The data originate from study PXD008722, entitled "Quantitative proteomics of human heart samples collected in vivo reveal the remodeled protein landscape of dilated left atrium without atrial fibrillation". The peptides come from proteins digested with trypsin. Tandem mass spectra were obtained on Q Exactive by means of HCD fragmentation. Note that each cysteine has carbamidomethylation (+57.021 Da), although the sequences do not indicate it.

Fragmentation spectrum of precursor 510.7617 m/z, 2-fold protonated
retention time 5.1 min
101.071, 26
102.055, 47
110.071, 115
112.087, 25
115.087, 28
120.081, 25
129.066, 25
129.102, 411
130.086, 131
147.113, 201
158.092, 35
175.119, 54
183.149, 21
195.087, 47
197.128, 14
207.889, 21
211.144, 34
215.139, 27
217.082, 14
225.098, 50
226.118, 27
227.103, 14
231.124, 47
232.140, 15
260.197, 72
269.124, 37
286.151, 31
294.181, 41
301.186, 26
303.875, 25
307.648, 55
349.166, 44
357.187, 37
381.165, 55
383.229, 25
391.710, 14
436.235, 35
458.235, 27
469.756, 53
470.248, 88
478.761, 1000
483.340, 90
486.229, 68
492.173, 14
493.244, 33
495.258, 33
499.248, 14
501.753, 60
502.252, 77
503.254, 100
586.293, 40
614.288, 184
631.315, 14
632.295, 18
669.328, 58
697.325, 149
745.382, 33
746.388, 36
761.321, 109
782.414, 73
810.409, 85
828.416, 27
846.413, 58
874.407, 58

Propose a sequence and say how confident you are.
RAEEQM(ox)LK - 0.98

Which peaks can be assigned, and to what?
101.071 [Q immonium], 102.055 [E immonium], 112.087 [R-NH3 immonium], 129.102 [y1-H2O], 130.086 [y1-NH3], 147.113 [y1], 260.197 [y2], 307.648 [b5^2], 357.187 [b3], 381.165 [b6^2], 458.235 [a4], 478.761 [p-CH4SO^2], 486.229 [b4], 501.753 [p-H2O^2], 586.293 [a5], 614.288 [b5], 697.325 [b6-CH4SO], 761.321 [b6], 810.409 [b7-CH4SO], 846.413 [a7], 874.407 [b7]

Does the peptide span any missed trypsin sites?
1, located after R1.

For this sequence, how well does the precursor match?
m/z (calc) = 510.7608; error = +1.8 ppm.

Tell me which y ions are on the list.
y1 and y2.

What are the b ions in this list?
b3, b4, b5, b6 and b7.